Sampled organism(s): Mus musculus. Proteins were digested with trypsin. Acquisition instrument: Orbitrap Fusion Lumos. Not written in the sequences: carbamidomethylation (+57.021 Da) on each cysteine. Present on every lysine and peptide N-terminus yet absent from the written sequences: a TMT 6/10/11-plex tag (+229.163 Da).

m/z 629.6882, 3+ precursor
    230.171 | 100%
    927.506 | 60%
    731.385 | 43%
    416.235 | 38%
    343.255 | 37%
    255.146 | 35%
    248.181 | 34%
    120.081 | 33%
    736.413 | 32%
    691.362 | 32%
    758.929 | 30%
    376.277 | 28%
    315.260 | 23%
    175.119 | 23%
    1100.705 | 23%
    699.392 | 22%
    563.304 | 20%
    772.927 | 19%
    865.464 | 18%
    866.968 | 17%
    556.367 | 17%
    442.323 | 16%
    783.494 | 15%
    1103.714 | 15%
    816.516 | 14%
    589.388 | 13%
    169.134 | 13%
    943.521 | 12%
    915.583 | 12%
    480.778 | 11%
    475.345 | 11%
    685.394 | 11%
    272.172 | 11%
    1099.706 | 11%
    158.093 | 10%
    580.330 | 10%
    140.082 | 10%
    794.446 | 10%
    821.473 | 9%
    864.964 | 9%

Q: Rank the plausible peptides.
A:
* ADFQLRPVPSGFAPR (prob. 0.99)

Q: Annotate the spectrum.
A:
  120.081 imm F
  158.093 y(1)-NH3+
  175.119 y(1)+
  230.171 whole tag
  255.146 y(2)-NH3+
  272.172 y(2)+
  416.235 b(2)+
  480.778 b(6)++
  563.304 b(3)+
  691.362 b(4)+
  699.392 b(11)++
  731.385 y(7)+
  736.413 y(13)++
  772.927 b(12)++
  927.506 y(9)+
  943.521 b(6)-NH3+

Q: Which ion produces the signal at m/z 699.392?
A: It is b(11)++ at m/z 699.392: the first 11 residues (ADFQLRPVPSG), charge 2+.

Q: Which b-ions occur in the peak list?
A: b2, b3, b4, b6, b11 and b12.

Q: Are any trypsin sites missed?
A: No, none.

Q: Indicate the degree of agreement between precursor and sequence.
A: The computed m/z is 629.6861; the error is therefore +3.3 ppm.